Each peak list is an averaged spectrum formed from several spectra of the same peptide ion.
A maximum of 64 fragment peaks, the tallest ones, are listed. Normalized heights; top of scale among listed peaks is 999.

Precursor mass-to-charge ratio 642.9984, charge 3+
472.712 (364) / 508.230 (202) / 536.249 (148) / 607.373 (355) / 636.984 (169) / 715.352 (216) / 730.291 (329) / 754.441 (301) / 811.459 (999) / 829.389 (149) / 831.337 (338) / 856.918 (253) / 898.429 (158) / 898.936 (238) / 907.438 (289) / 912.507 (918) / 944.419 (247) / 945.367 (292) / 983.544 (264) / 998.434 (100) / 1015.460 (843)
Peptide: LTDKEQNDATGFFTVIK
Probability correct: 99%
Formula: C86H135N21O29; Matched intensity: 85%
Fragment matches:
472.712 (364) (b8^2) / 508.230 (202) (b9^2) / 536.249 (148) (unassigned) / 607.373 (355) (y5) / 636.984 (169) (p-H2O^3) / 715.352 (216) (b6) / 730.291 (329) (unassigned) / 754.441 (301) (y6) / 811.459 (999) (y7) / 829.389 (149) (b7) / 831.337 (338) (unassigned) / 856.918 (253) (y15^2) / 898.429 (158) (y16-H2O^2) / 898.936 (238) (y16-NH3^2) / 907.438 (289) (y16^2) / 912.507 (918) (y8) / 944.419 (247) (b8) / 945.367 (292) (unassigned) / 983.544 (264) (y9) / 998.434 (100) (b9-NH3) / 1015.460 (843) (b9)

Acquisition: The sample was sourced from Zea mays. These are CID spectra.